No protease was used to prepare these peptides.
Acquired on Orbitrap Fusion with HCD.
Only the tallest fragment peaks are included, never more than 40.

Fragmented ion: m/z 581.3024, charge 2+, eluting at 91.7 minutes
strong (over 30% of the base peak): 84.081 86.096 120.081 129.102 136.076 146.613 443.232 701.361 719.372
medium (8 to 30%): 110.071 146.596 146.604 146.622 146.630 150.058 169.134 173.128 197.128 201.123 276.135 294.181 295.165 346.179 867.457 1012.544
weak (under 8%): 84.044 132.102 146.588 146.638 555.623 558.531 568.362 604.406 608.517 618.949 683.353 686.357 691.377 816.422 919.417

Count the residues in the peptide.
It has 11 residues.

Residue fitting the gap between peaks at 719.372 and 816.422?
Between the peaks lies a gap of 97.050, matching proline (P), for which the residue mass is 97.053.

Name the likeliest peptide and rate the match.
1. SLFQGSVPPVM [0.99]

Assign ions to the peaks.
ion	m/z
y_1+	150.058
y_3+	346.179
y_4+	443.232
y_7+	686.357
b_2+	201.123
b_7+	719.372
b_8+	816.422
b_10+	1012.544
b_7-H2O+	701.361
a_2+	173.128
a_7+	691.377
int VP-CO	169.134
int VP	197.128
int FQ	276.135
int VPP	294.181
immonium Q-NH3	84.044
immonium L/I	86.096
immonium F	120.081

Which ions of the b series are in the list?
b2, b7, b8 and b10.

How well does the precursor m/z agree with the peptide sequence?
Computed m/z 581.3023, giving +0.2 ppm error.

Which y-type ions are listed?
y1, y3, y4 and y7.